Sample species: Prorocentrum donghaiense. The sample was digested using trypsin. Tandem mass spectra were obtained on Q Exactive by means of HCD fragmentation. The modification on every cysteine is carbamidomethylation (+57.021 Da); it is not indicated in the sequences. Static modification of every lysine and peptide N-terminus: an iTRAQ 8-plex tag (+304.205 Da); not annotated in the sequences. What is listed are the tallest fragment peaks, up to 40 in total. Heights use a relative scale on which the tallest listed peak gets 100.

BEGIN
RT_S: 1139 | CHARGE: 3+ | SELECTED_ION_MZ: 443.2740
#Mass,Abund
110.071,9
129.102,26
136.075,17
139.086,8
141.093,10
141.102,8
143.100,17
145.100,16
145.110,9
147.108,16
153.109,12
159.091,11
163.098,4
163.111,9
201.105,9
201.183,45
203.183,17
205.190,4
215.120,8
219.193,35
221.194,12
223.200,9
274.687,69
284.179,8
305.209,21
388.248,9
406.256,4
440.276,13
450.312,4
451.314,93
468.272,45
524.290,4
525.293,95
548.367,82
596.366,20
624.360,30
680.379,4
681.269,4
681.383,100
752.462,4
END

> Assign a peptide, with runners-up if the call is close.
YGVGVPK (confidence 90%)

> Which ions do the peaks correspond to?
ion	m/z
Y immonium	136.08
y2^2	274.69
cleaved tag	305.21
a1	440.28
y1	451.31
b1	468.27
b2	525.29
y2	548.37
a3	596.37
b3	624.36
b4	681.38

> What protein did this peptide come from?
Succinate--CoA ligase [ADP-forming] subunit beta, mitochondrial (PCOR1329_LOCUS61974, A0ABN9VWU7, Prorocentrum cordatum), residues 46 to 52.

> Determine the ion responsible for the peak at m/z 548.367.
At m/z 548.367 the ion is y2, which denotes the last 2 residues (PK), charge 1+.